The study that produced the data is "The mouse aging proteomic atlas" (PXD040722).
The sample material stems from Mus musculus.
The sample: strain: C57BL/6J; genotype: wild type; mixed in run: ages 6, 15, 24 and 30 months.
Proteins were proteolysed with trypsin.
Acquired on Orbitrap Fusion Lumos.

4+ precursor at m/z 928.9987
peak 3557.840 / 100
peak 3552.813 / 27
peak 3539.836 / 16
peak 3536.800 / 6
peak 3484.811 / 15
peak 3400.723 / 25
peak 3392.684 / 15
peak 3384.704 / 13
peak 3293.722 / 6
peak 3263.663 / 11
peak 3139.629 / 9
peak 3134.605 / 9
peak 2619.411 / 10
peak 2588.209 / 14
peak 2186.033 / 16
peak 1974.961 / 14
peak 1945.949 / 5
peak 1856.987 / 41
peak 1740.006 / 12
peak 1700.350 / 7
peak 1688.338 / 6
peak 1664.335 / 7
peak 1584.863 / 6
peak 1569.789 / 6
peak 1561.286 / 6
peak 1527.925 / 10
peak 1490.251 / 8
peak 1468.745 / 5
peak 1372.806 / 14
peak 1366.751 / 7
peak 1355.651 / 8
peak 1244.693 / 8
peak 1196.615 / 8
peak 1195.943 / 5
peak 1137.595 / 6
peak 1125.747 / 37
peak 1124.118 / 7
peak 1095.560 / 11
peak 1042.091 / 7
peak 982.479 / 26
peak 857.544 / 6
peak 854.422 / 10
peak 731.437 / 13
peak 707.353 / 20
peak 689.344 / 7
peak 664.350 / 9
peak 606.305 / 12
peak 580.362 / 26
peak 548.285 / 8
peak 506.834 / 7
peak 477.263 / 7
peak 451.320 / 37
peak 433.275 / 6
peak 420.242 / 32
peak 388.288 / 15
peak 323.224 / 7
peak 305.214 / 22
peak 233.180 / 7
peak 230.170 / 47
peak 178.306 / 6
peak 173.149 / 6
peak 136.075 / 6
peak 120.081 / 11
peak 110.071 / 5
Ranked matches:
1) (tmtpro)-DGETFQLMELYGREPDLSSDIK(tmtpro)EK(tmtpro) (very high)
Molecular formula: C145[13C]21H265N33[15N]6O53S; Calculated monoisotopic mass: 3711.9487 Da; Error: +4.6 ppm; Explained intensity: 42%; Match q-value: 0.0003; Source protein: Major urinary protein 20 (Mup20, Q5FW60); Organism: Mus musculus; Stretches of unproven order: M8-E9, L10-E14, P15-D16, L17-D20
Fragment annotation: {"F immonium": 120.081, "Y immonium": 136.075, "intact tag": 305.214, "b1": 420.242, "y1": 451.320, "b2": 477.263, "y3++": 506.834, "y2": 580.362, "b3": 606.305, "b4-H2O": 689.344, "b4": 707.353, "b5": 854.422, "b6": 982.479, "b7": 1095.560, "y4": 1125.747, "b9": 1355.651, "y8": 1527.925, "y10": 1740.006, "parent++": 1856.987, "b16": 2186.033, "b20": 2588.209, "y23": 3293.722}